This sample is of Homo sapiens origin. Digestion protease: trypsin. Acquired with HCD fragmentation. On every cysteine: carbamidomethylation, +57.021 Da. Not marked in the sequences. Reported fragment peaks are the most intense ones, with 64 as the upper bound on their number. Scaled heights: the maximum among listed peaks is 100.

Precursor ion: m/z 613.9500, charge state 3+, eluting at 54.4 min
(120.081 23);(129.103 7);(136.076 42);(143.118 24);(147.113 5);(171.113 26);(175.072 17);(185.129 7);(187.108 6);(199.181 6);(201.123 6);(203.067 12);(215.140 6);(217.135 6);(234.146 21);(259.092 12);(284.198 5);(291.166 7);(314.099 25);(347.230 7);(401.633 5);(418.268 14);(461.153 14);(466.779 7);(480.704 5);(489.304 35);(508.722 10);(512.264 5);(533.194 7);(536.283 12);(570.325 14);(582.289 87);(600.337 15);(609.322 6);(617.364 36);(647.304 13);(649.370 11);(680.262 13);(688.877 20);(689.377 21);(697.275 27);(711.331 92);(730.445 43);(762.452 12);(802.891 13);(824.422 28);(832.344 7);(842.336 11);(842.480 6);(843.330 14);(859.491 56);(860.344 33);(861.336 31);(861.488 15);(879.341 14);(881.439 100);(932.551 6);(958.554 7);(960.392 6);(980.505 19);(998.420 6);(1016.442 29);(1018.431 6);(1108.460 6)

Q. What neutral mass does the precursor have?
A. Result 1838.828 Da; calc: (m/z − 1.00728) × 3.

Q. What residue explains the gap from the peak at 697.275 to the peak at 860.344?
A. The difference is 163.069, which corresponds to tyrosine (Y), residue mass 163.063.

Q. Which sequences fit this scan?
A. QYEEFYVGLEGSFGSK
Conf.: 99%
Alternative assignments: -

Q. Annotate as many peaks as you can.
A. 147.11 y(1)+, 234.15 y(2)+, 291.17 y(3)+, 582.29 y(6)+, 711.33 y(7)+, 824.42 y(8)+, 881.44 y(9)+, 980.51 y(10)+, 697.28 b(5)+, 860.34 b(6)+, 1016.44 b(8)+, 129.10 y(1)-H2O+, 533.19 b(4)-NH3+, 680.26 b(5)-NH3+, 842.34 b(6)-H2O+, 843.33 b(6)-NH3+, 998.42 b(8)-H2O+, 143.12 internal-GL-CO, 171.11 internal-GL, 259.09 internal-EE, 120.08 imm F, 136.08 imm Y